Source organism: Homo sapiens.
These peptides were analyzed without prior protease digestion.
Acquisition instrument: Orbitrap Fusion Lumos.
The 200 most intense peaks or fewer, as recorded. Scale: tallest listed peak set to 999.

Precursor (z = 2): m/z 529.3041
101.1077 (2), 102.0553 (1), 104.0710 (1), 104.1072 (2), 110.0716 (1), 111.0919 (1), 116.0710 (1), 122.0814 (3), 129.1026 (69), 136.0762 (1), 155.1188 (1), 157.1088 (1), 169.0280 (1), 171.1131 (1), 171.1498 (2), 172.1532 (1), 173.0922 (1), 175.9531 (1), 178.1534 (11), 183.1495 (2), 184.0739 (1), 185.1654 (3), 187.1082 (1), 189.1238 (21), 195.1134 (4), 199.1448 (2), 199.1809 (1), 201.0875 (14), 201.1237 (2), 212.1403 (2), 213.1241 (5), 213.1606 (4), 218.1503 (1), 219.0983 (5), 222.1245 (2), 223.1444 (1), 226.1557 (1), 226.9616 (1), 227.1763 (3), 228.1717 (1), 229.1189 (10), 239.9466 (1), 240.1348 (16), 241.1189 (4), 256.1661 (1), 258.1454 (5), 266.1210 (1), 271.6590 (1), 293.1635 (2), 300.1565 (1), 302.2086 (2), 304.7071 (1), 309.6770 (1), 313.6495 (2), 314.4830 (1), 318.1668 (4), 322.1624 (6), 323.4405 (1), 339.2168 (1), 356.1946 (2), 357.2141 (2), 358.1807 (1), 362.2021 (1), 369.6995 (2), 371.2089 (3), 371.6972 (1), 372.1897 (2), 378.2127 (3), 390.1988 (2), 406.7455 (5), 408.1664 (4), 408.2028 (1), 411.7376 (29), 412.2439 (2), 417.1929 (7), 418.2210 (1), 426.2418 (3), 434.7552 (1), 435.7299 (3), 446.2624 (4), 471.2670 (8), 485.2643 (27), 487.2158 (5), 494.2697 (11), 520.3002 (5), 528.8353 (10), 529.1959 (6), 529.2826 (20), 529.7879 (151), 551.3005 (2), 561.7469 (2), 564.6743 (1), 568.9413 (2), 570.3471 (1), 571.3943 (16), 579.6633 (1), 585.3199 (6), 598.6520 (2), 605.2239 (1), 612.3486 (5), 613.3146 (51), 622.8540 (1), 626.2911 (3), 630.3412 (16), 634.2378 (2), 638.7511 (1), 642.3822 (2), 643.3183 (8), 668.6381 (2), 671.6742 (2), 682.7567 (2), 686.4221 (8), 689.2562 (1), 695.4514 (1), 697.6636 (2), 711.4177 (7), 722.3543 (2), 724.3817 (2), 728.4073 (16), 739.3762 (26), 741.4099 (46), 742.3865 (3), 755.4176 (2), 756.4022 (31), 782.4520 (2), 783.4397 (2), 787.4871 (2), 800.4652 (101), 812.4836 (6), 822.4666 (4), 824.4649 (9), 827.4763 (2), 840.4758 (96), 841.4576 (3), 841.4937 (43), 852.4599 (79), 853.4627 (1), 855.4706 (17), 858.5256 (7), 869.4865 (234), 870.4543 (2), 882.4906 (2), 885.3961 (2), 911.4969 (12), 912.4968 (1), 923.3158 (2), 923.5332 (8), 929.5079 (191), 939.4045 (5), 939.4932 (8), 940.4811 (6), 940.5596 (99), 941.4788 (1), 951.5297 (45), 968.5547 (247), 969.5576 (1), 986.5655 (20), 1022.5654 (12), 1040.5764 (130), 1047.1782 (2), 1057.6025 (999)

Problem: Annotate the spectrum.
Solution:
* 189.1238 = y2 +VA
* 302.2086 = y3 +L
* 571.3943 = y5 +RI
* 686.4221 = y6 +D
* 800.4652 = y7 +N
* 929.5079 = y8 +E
* 258.1454 = b2 +KE
* 372.1897 = b3 +N
* 487.2158 = b4 +D
* 643.3183 = b5 +R
* 322.1624 = b5^2
* 756.4022 = b6 +I
* 869.4865 = b7 +L
* 968.5547 = b8 +V
* 171.1131 = y2-H2O
* 782.4520 = y7-H2O
* 783.4397 = y7-NH3
* 911.4969 = y8-H2O
* 240.1348 = b2-H2O
* 241.1189 = b2-NH3
* 626.2911 = b5-NH3
* 313.6495 = b5-NH3^2
* 739.3762 = b6-NH3
* 369.6995 = b6-H2O^2
* 852.4599 = b7-NH3
* 426.2418 = b7-H2O^2
* 951.5297 = b8-NH3
* 101.1077 = a1
* 728.4073 = a6
* 841.4937 = a7
* 940.5596 = a8
* 520.3002 = precursor-H2O^2
* 1057.6025 = precursor
* 102.0553 = imm E
* 853.4627 = b7-NH3 iso1
* 912.4968 = y8-H2O iso1
* 969.5576 = b8 iso1

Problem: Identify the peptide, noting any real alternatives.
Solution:
#1 KENDRILVA | very high
Another precursor seems to contribute: REMPVKVEA (2+), giving y2 219.0983, y3 318.1668, b3 417.1929, y4 446.2624, b5 613.3146, y6 642.3822, b6 741.4099, b7 840.4758